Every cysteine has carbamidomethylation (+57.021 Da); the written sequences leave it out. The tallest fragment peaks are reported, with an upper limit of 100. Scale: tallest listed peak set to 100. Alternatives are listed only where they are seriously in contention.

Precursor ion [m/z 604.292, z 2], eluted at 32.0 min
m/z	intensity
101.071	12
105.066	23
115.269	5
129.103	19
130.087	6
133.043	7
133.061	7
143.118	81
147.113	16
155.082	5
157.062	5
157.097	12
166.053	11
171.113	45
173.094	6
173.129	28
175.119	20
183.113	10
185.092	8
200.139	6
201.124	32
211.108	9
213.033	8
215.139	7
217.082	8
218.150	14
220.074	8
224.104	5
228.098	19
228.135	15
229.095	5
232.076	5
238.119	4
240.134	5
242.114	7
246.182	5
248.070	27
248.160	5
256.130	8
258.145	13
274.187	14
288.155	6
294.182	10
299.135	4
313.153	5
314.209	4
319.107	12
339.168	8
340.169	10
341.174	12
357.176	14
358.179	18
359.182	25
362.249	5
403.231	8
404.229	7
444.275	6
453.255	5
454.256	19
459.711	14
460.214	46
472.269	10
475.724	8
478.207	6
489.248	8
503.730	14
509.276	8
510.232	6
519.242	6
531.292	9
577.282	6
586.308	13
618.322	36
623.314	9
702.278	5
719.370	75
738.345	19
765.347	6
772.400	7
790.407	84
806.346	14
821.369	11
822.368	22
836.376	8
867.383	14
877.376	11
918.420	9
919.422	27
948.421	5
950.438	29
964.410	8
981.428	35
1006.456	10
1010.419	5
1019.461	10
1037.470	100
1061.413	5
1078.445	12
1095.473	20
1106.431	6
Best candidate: AVSCATSQEVR 99%
Molecular formula: C47H82N16O19S
Calculated monoisotopic mass: 1206.5663 Da
Matched intensity: 41%
Source protein: Serine/threonine-protein phosphatase 4 regulatory subunit 1 (PPP4R1, A0A8V0XCW9)
Precursor neutral mass: 1206.569 Da
Residues whose order the peaks leave open: A1-V2
Ion assignments: 101.07 [immonium Q]; 133.04 [immonium C(cam)]; 143.12 [a2]; 171.11 [b2]; 175.12 [y1]; 240.13 [b3-H2O]; 258.15 [b3]; 274.19 [y2]; 319.11 [int. SCA]; 339.17 [int. QEV-H2O]; 357.18 [int. QEV]; 403.23 [y3]; 475.72 [y8^2]; 510.23 [y9-H2O^2]; 519.24 [y9^2]; 531.29 [y4]; 618.32 [y5]; 719.37 [y6]; 772.40 [y7-H2O]; 790.41 [y7]; 950.44 [y8]; 1019.46 [y9-H2O]; 1037.47 [y9]

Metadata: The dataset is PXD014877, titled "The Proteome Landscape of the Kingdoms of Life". Proteins were proteolysed with trypsin. Which instrument and fragmentation? Q Exactive and HCD.